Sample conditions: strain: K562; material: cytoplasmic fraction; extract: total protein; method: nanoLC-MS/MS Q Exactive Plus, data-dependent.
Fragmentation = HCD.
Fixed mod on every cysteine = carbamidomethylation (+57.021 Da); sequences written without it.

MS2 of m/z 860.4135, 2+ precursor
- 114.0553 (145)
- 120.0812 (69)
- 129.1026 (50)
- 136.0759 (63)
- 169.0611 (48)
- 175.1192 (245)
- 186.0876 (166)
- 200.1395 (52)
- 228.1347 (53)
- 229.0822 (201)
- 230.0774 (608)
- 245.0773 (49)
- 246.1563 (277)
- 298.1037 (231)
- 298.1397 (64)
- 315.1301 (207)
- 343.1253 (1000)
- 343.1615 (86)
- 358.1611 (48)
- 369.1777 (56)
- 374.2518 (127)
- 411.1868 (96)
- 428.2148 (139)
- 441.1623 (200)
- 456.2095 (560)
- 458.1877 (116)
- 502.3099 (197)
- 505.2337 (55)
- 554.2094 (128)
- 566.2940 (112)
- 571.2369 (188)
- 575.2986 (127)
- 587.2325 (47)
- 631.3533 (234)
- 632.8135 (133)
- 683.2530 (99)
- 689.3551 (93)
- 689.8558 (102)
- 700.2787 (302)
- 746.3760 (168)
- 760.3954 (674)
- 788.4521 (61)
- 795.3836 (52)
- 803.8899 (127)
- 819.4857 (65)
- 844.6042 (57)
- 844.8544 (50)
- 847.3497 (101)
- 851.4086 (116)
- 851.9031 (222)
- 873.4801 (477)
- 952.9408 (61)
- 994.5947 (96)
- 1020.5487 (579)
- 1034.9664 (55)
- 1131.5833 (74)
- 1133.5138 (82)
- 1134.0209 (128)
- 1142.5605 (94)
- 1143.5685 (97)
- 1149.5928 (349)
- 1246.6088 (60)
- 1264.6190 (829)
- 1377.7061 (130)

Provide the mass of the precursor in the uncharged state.
1718.812 Da, the result of (m/z minus 1.00728) times 2.

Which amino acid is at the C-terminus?
R (arginine).

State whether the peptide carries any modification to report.
Yes, the peptide bears acetylation on the N-terminus.

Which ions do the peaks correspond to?
114.0553 b1 | 120.0812 immonium F | 175.1192 y1 | 200.1395 internal-KA | 228.1347 internal-NL | 229.0822 b2 | 230.0774 internal-DN | 245.0773 internal-DE | 246.1563 y2 | 315.1301 a3 | 343.1253 b3 | 343.1615 internal-DNL | 358.1611 internal-LDE | 374.2518 y3 | 428.2148 a4 | 456.2095 b4 | 458.1877 internal-DNLD | 502.3099 y4 | 505.2337 internal-LDEF | 554.2094 b5-NH3 | 566.2940 y9-H2O++ | 571.2369 b5 | 575.2986 y9++ | 631.3533 y5 | 632.8135 y10++ | 683.2530 b6-NH3 | 689.3551 y11++ | 689.8558 y11++ M+1 | 700.2787 b6 | 746.3760 y12++ | 760.3954 y6 | 795.3836 y13-NH3++ | 803.8899 y13++ | 847.3497 b7 | 851.4086 precursor-H2O++ | 851.9031 precursor-NH3++ | 873.4801 y7 | 1020.5487 y8 | 1131.5833 y9-H2O | 1149.5928 y9 | 1246.6088 y10-H2O | 1264.6190 y10 | 1377.7061 y11

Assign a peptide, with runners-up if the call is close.
[Acetyl]-ADNLDEFIEEQKAR
Assignment confidence: 99%
Not ruled out: none in contention

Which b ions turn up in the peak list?
b1, b2, b3, b4, b5, b6 and b7.

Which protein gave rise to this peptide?
Centrosome and spindle pole-associated protein 1 (CSPP1, Q1MSJ5), residues 38 to 51.

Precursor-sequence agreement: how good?
m/z calculated: 860.4128. Resulting error: +0.8 ppm.

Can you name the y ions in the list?
y1, y2, y3, y4, y5, y6, y7, y8, y9, y10, y11, y12 and y13.